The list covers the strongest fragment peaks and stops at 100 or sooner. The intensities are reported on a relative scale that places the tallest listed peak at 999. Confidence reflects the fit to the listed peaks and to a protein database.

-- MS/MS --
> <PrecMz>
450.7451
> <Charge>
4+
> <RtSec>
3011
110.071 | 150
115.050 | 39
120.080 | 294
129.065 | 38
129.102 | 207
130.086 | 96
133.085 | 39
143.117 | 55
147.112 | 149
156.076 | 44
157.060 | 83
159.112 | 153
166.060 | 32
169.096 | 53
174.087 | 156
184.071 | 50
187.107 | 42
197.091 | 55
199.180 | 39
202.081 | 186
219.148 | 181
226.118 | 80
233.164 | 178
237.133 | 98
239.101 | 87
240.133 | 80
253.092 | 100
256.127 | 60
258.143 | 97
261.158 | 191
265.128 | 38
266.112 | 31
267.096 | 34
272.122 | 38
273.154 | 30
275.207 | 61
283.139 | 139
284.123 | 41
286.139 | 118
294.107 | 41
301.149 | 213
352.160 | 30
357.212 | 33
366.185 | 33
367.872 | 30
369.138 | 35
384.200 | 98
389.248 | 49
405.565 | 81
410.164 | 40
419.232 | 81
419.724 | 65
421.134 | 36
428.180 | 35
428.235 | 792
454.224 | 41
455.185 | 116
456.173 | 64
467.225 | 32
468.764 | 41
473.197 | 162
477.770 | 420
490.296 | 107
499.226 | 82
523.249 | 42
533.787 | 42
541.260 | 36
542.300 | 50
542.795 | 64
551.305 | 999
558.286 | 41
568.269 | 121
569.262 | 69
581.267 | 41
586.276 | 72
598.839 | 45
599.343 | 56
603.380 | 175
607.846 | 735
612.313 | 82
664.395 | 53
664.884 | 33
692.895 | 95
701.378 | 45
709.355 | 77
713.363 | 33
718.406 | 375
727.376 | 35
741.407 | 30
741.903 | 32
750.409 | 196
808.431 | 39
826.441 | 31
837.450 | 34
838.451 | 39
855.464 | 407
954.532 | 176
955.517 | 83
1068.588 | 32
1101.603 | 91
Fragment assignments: 110.071: imm H; 120.080: imm F; 129.102: y1-H2O; 130.086: y1-NH3; 147.112: y1; 159.112: SV-CO internal; 169.096: SV-H2O internal; 174.087: a2; 184.071: b2-H2O; 187.107: SV internal; 202.081: b2; 233.164: IF-CO internal; 237.133: VH internal; 253.092: HD internal; 261.158: IF internal; 272.122: VN(+0.98)G internal; 273.154: a3; 275.207: y2; 283.139: b3-H2O; 284.123: b3-NH3; 286.139: N(+0.98)GI internal; 301.149: b3; 352.160: VHD internal; 367.872: y9^3; 384.200: FVH internal; 389.248: y3; 405.565: y10^3; 419.232: y7-H2O^2; 419.724: y7-NH3^2; 428.235: y7^2; 455.185: b5-H2O; 456.173: b5-NH3; 467.225: HDLT internal; 468.764: y8-H2O^2; 473.197: b5; 477.770: y8^2; 490.296: y4; 499.226: FVHD internal; 542.300: y9-H2O^2; 542.795: y9-NH3^2; 551.305: y9^2; 558.286: a6; 568.269: b6-H2O; 586.276: b6; 598.839: y10-H2O^2; 599.343: y10-H2O^2 isotope; 603.380: y5; 607.846: y10^2; 692.895: y12^2; 701.378: y6-NH3; 718.406: y6; 741.407: y13-H2O^2; 741.903: y13-NH3^2; 750.409: y13^2; 837.450: y7-H2O; 855.464: y7; 954.532: y8; 1101.603: y9
Leading candidate: NSVN(+0.98)GIIFVHDLTNKK - confident
PTMs: deamidation on N4
Monoisotopic mass: 1798.9577 Da
Protein: Rab-like protein 3 (RABL3, Q5HYI8)
Species: Homo sapiens
Observed mass: 1798.951 Da
Order not shown by the fragments: N1-S2

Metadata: The biological source of the sample is Homo sapiens. Frag. method: HCD.